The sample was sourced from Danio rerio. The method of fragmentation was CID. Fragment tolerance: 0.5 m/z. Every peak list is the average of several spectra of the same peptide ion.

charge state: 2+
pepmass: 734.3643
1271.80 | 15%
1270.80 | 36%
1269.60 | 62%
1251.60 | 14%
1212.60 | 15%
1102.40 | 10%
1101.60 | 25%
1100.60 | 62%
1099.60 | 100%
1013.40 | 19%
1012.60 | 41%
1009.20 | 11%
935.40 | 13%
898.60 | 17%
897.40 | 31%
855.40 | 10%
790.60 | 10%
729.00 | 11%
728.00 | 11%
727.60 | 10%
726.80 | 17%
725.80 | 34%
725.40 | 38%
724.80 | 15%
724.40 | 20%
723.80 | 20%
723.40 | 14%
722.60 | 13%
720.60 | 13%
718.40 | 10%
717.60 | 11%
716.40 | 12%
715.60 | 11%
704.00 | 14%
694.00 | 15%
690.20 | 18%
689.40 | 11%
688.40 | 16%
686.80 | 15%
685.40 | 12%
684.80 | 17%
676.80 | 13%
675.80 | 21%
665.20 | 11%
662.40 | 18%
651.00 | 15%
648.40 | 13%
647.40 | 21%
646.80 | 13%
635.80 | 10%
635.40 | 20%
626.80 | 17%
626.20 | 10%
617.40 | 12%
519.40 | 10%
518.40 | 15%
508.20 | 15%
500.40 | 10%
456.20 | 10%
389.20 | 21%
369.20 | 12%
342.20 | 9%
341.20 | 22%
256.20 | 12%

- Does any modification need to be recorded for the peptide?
  None.

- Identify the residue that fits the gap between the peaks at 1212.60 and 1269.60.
  Peak-to-peak difference 57.00; matches glycine (G), residue mass 57.02.

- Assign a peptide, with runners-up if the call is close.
  1. VVGLSDYSEELEK (prob. 99%)

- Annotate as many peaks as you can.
  256.20 → b3
369.20 → b4
389.20 → y3
456.20 → b5
500.40 → y4-H2O
518.40 → y4
635.40 → y11++
647.40 → y5
716.40 → b7-H2O or y6-H2O
725.40 → precursor-H2O++
897.40 → y7
898.60 → y7 M+1
1012.60 → y8
1013.40 → y8 M+1
1099.60 → y9
1100.60 → y9 M+1
1212.60 → y10
1251.60 → y11-H2O
1269.60 → y11

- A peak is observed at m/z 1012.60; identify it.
  m/z 1012.60 corresponds to y8, i.e. the last 8 residues (DYSEELEK), charge 1+.

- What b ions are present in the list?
  b3, b4 and b5.